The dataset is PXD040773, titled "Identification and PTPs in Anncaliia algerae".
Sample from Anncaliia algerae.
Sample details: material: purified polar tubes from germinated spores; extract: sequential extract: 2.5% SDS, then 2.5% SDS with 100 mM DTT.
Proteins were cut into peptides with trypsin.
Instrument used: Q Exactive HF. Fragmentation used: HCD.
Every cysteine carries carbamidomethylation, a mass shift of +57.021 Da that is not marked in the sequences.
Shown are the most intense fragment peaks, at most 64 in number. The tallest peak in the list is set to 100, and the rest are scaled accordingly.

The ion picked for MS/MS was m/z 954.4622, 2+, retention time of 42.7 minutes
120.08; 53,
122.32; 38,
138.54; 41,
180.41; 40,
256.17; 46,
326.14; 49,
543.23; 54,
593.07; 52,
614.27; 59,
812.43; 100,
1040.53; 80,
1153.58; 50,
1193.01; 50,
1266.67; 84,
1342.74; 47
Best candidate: DTYDFLLNNPYYLTR (90%)
Elemental formula: C89H126N20O27
Precursor mass error: -0.1 ppm
Intensity explained: 44%
Bond coverage: 4 of 14
Protein match: Uncharacterized protein (H312_02543, A0A059EZB5)
Taxon: Anncaliia algerae
Explained peaks: 120.08 [Imm-F]; 812.43 [y6]; 1040.53 [y8]; 1153.58 [y9]; 1266.67 [y10]